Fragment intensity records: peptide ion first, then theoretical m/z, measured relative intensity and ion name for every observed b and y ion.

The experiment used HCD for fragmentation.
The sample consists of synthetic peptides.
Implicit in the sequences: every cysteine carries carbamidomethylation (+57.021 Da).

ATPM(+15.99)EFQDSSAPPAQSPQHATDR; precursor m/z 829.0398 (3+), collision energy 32
173.092|50 b2
175.119|90 y1
270.145|20 b3
290.146|31 y2
300.148|23 y5++
364.178|9 y6++
391.194|17 y3
412.704|69 y7++
456.220|46 y8++
462.231|65 y4
546.223|4 b5
599.290|24 y5
604.294|19 y11++
652.821|999 y12++
688.339|20 y13++
775.371|18 y15++
824.401|112 y7
832.885|25 y16++
911.433|143 y8
970.448|11 y18++
1034.970|46 y19++
1039.492|22 y9
1108.487|9 y20++
1110.529|9 y10
1157.014|15 y21++
1181.478|48 b11
1207.581|100 y11
1304.634|104 y12
1375.671|16 y13

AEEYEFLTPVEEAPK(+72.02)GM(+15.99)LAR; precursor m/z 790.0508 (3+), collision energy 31
175.119|403 y1
201.087|472 b2
246.156|62 y2
330.130|609 b3
359.240|17 y3
430.737|389 y7++
466.255|128 y8++
493.193|98 b4
506.276|45 y4
563.297|291 y5
622.235|99 b5
693.358|142 y12++
743.882|141 y13++
763.413|147 y6
769.304|88 b6
860.466|999 y7
882.388|123 b7
931.503|117 y8
983.436|122 b8
1060.546|77 y9
1080.488|100 b9
1097.517|12 b19++
1189.588|92 y10
1288.657|5 y11
1385.709|79 y12
1486.757|24 y13

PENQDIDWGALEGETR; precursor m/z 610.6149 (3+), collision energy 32
175.119|415 y1
203.108|99 y3++
227.103|96 b2
276.167|399 y2
341.146|153 b3
352.682|34 y6++
405.209|58 y3
462.231|995 y4
469.204|169 b4
584.231|486 b5
591.273|999 y5
697.315|137 b6
704.357|558 y6
775.394|284 y7
812.342|435 b7
832.416|551 y8
998.421|33 b8
1018.495|95 y9
1055.443|86 b9
1126.480|51 b10
1133.522|39 y10

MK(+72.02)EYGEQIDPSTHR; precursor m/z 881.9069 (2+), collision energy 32
175.119|124 y1
332.164|451 b2
413.226|50 y3
461.206|552 b3
500.258|15 y4
526.242|6 b8++
570.276|3 y10++
597.310|999 y5
651.807|36 y11++
712.337|172 y6
716.329|24 y12++
816.387|9 y13++
825.421|55 y7
938.392|5 b7
953.480|122 y8
1051.476|43 b8
1082.522|16 y9
1139.544|299 y10
1166.503|3 b9
1302.607|230 y11
1431.650|215 y12

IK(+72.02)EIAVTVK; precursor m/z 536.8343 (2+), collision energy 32
147.113|400 y1
246.181|113 y2
314.207|887 b2
347.229|266 y3
363.723|74 b6++
414.247|437 b7++
443.250|598 b3
446.297|100 y4
480.292|319 y8++
517.334|247 y5
556.334|19 b4
627.371|46 b5
726.440|60 b6
759.461|999 y7
959.577|605 y8

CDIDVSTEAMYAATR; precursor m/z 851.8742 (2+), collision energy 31
175.119|450 y1
276.065|999 b2
347.204|71 y3
389.149|390 b3
418.241|198 y4
504.176|594 b4
581.304|103 y5
603.244|101 b5
712.345|269 y6
714.345|82 y13++
783.382|391 y7
912.424|171 y8
920.367|5 b8
1013.472|332 y9
1100.504|805 y10
1122.444|23 b10
1199.573|182 y11
1285.508|8 b11
1314.599|262 y12
1427.683|131 y13
1528.629|17 b14

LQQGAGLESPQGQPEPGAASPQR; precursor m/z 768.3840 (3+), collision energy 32
175.119|75 y1
242.150|161 b2
303.178|20 y2
315.172|36 y6++
370.208|74 b3
392.209|503 y8++
400.230|117 y3
427.230|33 b4
487.262|84 y4
505.257|80 y10++
555.289|54 b6
558.299|140 y5
569.286|5 y11++
629.337|88 y6
668.373|100 b7
686.358|130 y7
710.352|56 y14++
753.868|12 y15++
783.411|999 y8
797.415|150 b8
884.447|145 b9
903.442|11 y18++
912.453|86 y9
981.500|17 b10
1009.506|878 y10
1137.565|4 y11
1166.580|50 b12
1194.586|58 y12
1294.639|31 b13
1322.645|5 y13
1419.698|9 y14
1520.734|3 b15
1635.772|6 y16

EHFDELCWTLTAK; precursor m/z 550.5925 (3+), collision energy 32
147.113|267 y1
218.150|312 y2
267.109|239 b2
267.168|50 y5++
319.198|309 y3
414.177|188 b3
432.282|150 y4
529.204|310 b4
533.329|773 y5
658.247|654 b5
666.290|78 b10++
719.409|999 y6
771.331|460 b6
879.439|246 y7
931.361|334 b7
1218.488|32 b9

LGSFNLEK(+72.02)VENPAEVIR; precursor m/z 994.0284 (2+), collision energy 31
171.113|328 b2
175.119|793 y1
258.145|620 b3
288.203|226 y2
387.271|175 y3
405.213|42 b4
481.253|53 b8++
516.314|319 y4
519.256|189 b5
632.340|37 b6
678.362|21 y11++
684.404|854 y6
798.447|899 y7
906.973|39 b16++
927.489|999 y8
937.486|14 y16++
961.499|27 b8
1026.558|981 y9
1060.567|117 b9
1189.610|70 b10
1226.674|484 y10
1355.717|852 y11
1468.801|532 y12
1582.844|41 y13
1816.944|32 y15

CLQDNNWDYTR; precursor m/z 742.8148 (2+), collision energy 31
175.119|723 y1
274.122|999 b2
276.167|343 y2
402.181|676 b3
439.230|678 y3
484.715|47 y7++
554.257|573 y4
606.257|40 y9++
631.250|45 b5
740.336|150 y5
745.293|54 b6
854.379|596 y6
968.422|475 y7
1083.449|968 y8
1211.508|745 y9
1324.592|26 y10

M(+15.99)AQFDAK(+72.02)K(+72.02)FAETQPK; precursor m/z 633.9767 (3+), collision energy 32
147.113|735 y1
219.080|85 b2
244.166|848 y2
347.138|208 b3
410.714|80 y7++
473.272|497 y4
494.207|196 b4
540.755|161 b8++
602.314|502 y5
609.234|201 b5
614.289|102 b9++
646.348|114 y10++
673.352|999 y6
680.271|135 b6
714.329|30 b11++
820.420|813 y7
877.409|199 b14++
880.387|421 b7
1020.536|331 y8
1080.503|36 b8

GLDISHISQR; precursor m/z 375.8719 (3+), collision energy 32
171.113|208 b2
175.119|281 y1
286.140|72 b3
303.178|28 y2
320.680|242 y5++
364.196|514 y6++
390.210|232 y3
399.224|13 b4
420.738|152 y7++
476.248|8 b9++
478.251|999 y8++
503.294|360 y4
640.353|107 y5
727.385|290 y6